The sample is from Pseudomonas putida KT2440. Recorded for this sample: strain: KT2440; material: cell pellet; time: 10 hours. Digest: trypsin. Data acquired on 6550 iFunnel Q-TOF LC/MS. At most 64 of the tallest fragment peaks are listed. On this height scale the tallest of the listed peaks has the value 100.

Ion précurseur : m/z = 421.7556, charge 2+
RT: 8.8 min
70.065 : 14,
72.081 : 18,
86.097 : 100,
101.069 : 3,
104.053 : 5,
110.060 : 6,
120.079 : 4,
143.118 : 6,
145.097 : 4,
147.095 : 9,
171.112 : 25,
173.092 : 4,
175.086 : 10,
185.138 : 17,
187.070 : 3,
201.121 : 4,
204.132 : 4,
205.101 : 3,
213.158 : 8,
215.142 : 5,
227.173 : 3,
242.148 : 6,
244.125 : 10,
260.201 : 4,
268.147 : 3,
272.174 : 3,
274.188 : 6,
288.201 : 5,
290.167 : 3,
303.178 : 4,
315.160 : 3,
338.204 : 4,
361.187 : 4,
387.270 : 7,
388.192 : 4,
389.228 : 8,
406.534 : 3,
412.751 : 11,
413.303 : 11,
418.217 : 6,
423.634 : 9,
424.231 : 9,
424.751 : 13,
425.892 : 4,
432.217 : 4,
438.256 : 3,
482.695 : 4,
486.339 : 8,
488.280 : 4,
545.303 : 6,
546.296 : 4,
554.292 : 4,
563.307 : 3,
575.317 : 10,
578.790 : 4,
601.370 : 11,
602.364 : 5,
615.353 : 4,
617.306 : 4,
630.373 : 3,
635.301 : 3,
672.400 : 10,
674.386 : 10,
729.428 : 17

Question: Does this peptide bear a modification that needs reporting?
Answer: Modifications to report: none.

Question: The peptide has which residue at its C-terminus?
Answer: Arginine, written R.

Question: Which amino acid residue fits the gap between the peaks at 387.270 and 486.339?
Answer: With a residue mass of 99.068, valine (V) matches the gap of 99.069.

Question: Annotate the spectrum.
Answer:
| m/z | ion |
|---|---|
| 288.20 | y(2) |
| 387.27 | y(3) |
| 486.34 | y(4) |
| 601.37 | y(5) |
| 672.40 | y(6) |
| 729.43 | y(7) |
| 171.11 | b(2) |
| 242.15 | b(3) |
| 143.12 | a(2) |
| 412.75 | p-H2O++ |
| 187.07 | int AD |
| 213.16 | int VL |
| 72.08 | immonium V |
| 86.10 | immonium L/I |

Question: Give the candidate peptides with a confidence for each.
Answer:
#1 LGADVVLR	99%

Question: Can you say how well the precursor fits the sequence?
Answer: The calculated m/z equals 421.7584; accordingly, the error equals -6.5 ppm.

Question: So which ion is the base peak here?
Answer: The peak at m/z 86.097 comes from immonium L/I, that is, the immonium ion of leucine or isoleucine.

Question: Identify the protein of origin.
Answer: Valine--tRNA ligase (valS, Q88P76), residues 457 to 464.

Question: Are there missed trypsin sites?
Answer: No missed cleavages.